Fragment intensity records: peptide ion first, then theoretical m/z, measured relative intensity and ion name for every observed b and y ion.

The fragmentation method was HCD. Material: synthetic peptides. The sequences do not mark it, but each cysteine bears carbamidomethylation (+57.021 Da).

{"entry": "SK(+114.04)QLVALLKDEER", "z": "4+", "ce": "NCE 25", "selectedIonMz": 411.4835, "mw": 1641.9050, "peaks": [[487.269, 999, "y8++"], [536.803, 310, "y9++"], [395.209, 300, "y6++"], [571.320, 260, "b4"], [789.410, 240, "y6"], [451.751, 220, "y7++"], [458.236, 210, "b3"], [676.326, 190, "y5"], [548.231, 160, "y4"], [330.177, 150, "b2"], [447.258, 110, "b11+++"], [593.346, 110, "y10++"], [670.388, 80, "b5"], [335.698, 70, "b5++"], [175.119, 60, "y1"], [304.162, 60, "y2"], [338.667, 60, "y5++"], [657.375, 40, "y11++"], [433.204, 30, "y3"], [484.300, 30, "b8++"], [286.164, 20, "b4++"], [325.182, 20, "y8+++"], [902.494, 20, "y7"], [973.531, 20, "y8"], [165.592, 10, "b2++"], [358.205, 10, "y9+++"], [741.425, 10, "b6"]]}

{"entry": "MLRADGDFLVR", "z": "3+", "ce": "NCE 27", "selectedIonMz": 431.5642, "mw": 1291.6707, "peaks": [[581.322, 999, "y10++"], [387.271, 669, "y3"], [759.345, 569, "b7"], [274.187, 549, "y2"], [534.340, 360, "y4"], [524.780, 280, "y9++"], [175.119, 170, "y1"], [906.414, 160, "b8"], [587.297, 100, "b5"], [267.674, 80, "y4++"], [380.176, 80, "b7++"], [644.318, 80, "b6"], [706.388, 60, "y6"], [649.367, 50, "y5"], [194.139, 40, "y3++"], [245.132, 20, "b2"], [294.152, 20, "b5++"], [401.233, 20, "b3"], [472.270, 20, "b4"], [892.452, 20, "y8"]]}

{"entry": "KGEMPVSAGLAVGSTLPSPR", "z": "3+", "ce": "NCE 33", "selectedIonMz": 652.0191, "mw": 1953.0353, "peaks": [[814.442, 999, "y8"], [456.257, 829, "y4"], [857.419, 689, "b9"], [1041.540, 569, "b11"], [970.503, 320, "b10"], [913.510, 310, "y9"], [757.420, 250, "y7"], [429.213, 200, "b9++"], [569.341, 200, "y5"], [670.388, 170, "y6"], [984.547, 130, "y10"], [457.259, 120, "y9++"], [521.273, 120, "b11++"], [446.207, 90, "b4"], [642.328, 90, "b6"], [485.755, 80, "b10++"], [272.172, 70, "y2"], [175.119, 60, "y1"], [186.124, 30, "b2"], [359.204, 30, "y3"], [599.318, 30, "b13++"], [228.632, 20, "y4++"], [400.702, 20, "b8++"]]}